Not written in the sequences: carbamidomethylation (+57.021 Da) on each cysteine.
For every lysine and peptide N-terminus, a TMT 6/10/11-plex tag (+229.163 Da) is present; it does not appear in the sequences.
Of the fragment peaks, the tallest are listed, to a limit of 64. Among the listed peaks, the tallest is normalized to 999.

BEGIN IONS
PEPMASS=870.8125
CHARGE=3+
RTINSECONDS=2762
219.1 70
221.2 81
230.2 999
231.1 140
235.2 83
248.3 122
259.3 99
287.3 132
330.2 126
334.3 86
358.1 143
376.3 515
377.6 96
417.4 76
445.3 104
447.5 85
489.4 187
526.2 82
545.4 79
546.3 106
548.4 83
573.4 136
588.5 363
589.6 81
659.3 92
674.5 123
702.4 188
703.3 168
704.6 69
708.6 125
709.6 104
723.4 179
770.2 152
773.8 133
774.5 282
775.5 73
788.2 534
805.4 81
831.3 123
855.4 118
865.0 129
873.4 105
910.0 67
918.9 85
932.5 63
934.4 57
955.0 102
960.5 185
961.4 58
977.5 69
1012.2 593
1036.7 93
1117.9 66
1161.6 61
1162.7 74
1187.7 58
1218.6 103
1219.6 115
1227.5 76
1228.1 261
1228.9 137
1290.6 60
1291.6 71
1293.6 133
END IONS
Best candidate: GASQEEEKGAEYVADVLK
Certainty: confident, 99%
PTMs: only the fixed ones
Calculated monoisotopic mass: 2609.4157 Da
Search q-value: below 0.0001
Species: Mus musculus
Order not shown by the fragments: G9-A10, A14-D15
Ion assignments:
mz,ion
1012.2,b15++
788.2,b11++
376.3,y1
588.5,y3
774.5,y5
702.4,b5
489.4,y2
960.5,b7
723.4,b10++
358.1,b2
573.4,b4
1293.6,y10
287.3,b1
865.0,parent-H2O+++
330.2,a2
831.3,b6
873.4,y6
445.3,b3
259.3,a1
1036.7,y7
659.3,b8++
918.9,b13++
589.6,y3 iso1
417.4,a3
1162.7,y17++
775.5,y5 iso1
910.0,b13-H2O++
932.5,a7
961.4,b7 iso1

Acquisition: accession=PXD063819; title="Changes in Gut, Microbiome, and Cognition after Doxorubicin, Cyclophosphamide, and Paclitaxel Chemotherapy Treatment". This one is from Mus musculus. Protein reduced, alkylated, chloroform/methanol extracted, trypsin digested, TMT 10-plex labelled and pooled; high-pH reversed-phase fractionation into 18 super-fractions; nanoLC C18 on Orbitrap Eclipse with SPS-MS3 reporter quantification. Digestion protease: trypsin. These spectra were measured on Orbitrap Eclipse. Fragment m/z values are accurate only to about 0.5.